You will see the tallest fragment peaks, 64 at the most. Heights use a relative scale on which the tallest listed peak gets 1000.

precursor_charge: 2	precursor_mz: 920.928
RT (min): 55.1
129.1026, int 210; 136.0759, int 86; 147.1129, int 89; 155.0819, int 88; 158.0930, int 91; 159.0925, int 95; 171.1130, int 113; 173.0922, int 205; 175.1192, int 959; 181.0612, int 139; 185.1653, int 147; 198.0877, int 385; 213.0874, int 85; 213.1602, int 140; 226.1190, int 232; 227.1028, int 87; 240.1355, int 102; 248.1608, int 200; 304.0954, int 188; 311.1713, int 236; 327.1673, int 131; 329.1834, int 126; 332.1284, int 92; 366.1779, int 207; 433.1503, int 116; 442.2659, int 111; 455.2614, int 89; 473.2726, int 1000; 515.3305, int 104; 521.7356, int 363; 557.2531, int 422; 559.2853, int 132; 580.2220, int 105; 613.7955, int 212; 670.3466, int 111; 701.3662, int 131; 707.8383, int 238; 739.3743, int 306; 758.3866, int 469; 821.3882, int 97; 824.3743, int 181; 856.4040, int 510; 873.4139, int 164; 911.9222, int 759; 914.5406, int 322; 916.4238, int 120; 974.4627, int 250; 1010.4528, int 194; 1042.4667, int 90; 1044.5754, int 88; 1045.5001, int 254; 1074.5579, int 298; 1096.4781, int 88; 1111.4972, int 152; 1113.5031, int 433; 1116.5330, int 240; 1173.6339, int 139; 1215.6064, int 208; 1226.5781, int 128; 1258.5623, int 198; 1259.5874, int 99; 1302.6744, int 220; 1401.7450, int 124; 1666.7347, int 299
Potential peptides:
  EAPERFTWGGIFC[+57.0215]DR | 99%
Elemental formula: C82H117N23O24S; Theoretical neutral mass: 1839.8363 Da; Share of listed intensity explained: 32%; Taxon: Streptomyces peucetius; Neutral mass: 1839.841 Da; Order not fixed by the main ion series: A2-E4, G9-D14
Annotated peaks: 158.0930 y1-NH3 | 159.0925 W immonium | 173.0922 a2 | 175.1192 y1 | 433.1503 y3-NH3 | 580.2220 y4-NH3 | 707.8383 y11²⁺ | 824.3743 y7 | 856.4040 y14²⁺ | 911.9222 parent-H2O²⁺ | 1010.4528 y8 | 1111.4972 y9 | 1113.5031 b10-H2O | 1258.5623 y10 | 1666.7347 b14

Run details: The sample material stems from Streptomyces peucetius subsp. caesius. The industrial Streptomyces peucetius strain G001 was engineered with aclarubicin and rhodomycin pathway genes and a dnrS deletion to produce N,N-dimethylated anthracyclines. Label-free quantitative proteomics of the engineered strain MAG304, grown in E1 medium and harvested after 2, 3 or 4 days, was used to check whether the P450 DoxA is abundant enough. For digestion, trypsin was used. Fragmentation: HCD; instrument: Q Exactive HF.